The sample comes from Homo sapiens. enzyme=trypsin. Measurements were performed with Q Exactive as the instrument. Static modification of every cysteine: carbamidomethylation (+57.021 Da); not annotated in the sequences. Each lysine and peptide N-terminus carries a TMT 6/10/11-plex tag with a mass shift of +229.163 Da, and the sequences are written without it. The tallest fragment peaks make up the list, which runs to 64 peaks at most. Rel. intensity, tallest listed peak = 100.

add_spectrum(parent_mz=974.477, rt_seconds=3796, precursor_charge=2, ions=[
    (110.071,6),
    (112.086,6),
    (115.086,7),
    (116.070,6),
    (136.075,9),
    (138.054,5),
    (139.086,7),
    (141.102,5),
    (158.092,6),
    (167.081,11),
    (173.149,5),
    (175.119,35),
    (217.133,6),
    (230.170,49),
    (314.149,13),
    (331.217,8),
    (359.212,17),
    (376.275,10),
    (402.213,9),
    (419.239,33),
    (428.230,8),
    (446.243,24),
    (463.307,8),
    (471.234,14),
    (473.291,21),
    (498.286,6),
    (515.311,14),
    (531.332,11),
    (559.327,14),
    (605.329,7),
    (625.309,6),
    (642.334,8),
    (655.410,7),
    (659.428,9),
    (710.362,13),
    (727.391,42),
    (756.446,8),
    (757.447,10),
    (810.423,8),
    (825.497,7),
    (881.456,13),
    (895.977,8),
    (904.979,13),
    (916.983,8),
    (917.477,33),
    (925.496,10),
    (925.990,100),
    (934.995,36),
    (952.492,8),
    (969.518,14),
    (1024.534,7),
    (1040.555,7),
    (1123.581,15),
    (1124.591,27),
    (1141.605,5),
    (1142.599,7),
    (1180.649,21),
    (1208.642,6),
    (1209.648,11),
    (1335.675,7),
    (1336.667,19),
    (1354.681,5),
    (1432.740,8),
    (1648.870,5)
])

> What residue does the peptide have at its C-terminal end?
Arginine (R).

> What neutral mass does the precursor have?
1946.939 Da, where the mass equals 2 times (m/z − 1.00728).

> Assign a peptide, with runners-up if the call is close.
1. ERPDLEAPAPGS(+79.97)PFR [0.99]

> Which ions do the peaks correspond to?
175.119 (y1), 419.239 (y3), 359.212 (b1), 515.311 (b2), 727.391 (b4), 969.518 (b6), 1040.555 (b7), 1208.642 (b9), 158.092 (y1-NH3), 402.213 (y3-NH3), 642.334 (y6-H3PO4), 810.423 (y8-H3PO4), 881.456 (y9-H3PO4), 1123.581 (y11-H3PO4), 1335.675 (y13-H3PO4), 498.286 (b2-NH3), 710.362 (b4-NH3), 952.492 (b6-NH3), 331.217 (a1), 1180.649 (a9), 925.496 (precursor-H3PO4²⁺), 112.086 (immonium R-NH3), 230.170 (cleaved tag)

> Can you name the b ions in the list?
b1, b2, b4, b6, b7 and b9.